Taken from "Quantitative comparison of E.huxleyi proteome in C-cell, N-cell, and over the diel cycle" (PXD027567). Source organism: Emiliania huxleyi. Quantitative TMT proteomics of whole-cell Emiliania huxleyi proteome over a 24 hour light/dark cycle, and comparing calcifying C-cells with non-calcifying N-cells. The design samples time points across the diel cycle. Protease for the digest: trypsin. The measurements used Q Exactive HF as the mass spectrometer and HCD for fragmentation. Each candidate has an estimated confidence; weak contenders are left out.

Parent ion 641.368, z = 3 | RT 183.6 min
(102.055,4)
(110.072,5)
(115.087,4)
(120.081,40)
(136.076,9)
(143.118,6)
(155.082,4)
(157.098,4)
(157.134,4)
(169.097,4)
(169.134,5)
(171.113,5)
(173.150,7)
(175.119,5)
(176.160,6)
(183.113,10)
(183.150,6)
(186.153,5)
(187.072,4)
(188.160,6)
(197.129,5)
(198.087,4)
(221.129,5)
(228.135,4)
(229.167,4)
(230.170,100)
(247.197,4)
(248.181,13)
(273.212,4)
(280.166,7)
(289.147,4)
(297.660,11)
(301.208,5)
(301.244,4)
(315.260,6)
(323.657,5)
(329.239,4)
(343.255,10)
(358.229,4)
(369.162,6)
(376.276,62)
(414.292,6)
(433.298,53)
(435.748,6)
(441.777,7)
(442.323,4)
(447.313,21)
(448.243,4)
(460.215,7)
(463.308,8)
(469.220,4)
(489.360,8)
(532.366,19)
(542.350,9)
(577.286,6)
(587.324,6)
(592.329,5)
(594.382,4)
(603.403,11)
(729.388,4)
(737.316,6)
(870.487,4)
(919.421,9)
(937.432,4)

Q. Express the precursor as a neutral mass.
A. 1921.082 Da, obtained as 3 × (m/z − 1.00728).

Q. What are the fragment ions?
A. 376.276 y1, 433.298 y2, 532.366 y3, 603.403 y4, 301.208 b1, 448.243 b2, 577.286 b3, 737.316 b4, 937.432 b6, 919.421 b6-H2O, 273.212 a1, 228.135 internal GVA, 102.055 imm(E), 230.170 intact tag

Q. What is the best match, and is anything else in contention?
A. (tmt)-AM(ox)EC(cam)ISLIGVAVGK(tmt), probability 99%

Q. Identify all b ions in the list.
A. b1, b2, b3, b4 and b6.

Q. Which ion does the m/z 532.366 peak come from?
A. m/z 532.366 is labelled y3, which refers to the last 3 residues (VGK), charge 1+.

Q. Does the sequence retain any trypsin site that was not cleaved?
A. No.

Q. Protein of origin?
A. Importin N-terminal domain-containing protein (EHUX00137_LOCUS38117, A0A6U8SQD9), residues 558 to 571 (other genes whose proteins hold it: 1).